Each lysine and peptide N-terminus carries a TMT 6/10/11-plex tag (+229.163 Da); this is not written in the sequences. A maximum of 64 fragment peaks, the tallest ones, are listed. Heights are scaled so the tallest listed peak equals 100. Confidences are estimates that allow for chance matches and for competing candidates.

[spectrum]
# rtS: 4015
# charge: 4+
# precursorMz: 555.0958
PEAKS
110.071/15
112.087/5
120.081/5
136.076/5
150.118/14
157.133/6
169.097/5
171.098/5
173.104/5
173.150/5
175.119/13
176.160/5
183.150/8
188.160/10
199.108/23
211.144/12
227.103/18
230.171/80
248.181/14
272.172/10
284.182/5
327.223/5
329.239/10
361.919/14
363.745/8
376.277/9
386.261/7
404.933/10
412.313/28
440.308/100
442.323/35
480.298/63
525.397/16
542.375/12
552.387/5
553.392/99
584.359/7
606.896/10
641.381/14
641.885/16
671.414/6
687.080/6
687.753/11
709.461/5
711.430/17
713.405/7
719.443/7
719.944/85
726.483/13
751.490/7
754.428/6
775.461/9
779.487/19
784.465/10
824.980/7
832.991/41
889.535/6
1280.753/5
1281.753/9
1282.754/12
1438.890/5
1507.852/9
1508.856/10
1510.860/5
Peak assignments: {"immonium R-NH3": 112.087, "y1": 175.119, "int. LP-CO": 183.150, "int. PE-CO": 199.108, "int. LP": 211.144, "int. PE": 227.103, "tag ion": 230.171, "y2": 272.172, "b1": 327.223, "y5+++": 361.919, "y4++": 363.745, "y6+++": 404.933, "a2": 412.313, "b2": 440.308, "y8+++": 480.298, "a3": 525.397, "y5++": 542.375, "b3": 553.392, "int. EKP": 584.359, "y6++": 606.896, "y7++": 671.414, "y4-NH3": 709.461, "y8-NH3++": 711.430, "int. PEEK": 713.405, "y8++": 719.944, "y4": 726.483, "a5": 751.490, "y9-H2O++": 775.461, "b5": 779.487, "y9++": 784.465, "y10++": 832.991, "y11++": 889.535, "y8": 1438.890}
Candidate sequences:
1) PLLPEPEEKPKPR - 99%
Modifications: only the fixed ones | Elemental formula: C94[13C]12H176N21[15N]3O26 | Precursor mass error: +1.8 ppm | Explained intensity: 73% | Backbone bonds with an ion: 11 of 12 | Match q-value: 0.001 | Protein: Calpastatin (CAST, P20810) | Protein's organism: Homo sapiens | Measured neutral mass: 2216.354 Da

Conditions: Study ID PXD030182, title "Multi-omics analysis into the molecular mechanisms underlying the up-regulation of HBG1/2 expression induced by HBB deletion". The sample was taken from Homo sapiens. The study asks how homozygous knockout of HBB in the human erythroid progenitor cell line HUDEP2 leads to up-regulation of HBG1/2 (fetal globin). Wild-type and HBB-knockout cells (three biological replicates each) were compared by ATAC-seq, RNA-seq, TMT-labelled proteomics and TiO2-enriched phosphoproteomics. Proteins were proteolysed with trypsin. Instrument and fragmentation method: LTQ Orbitrap, HCD.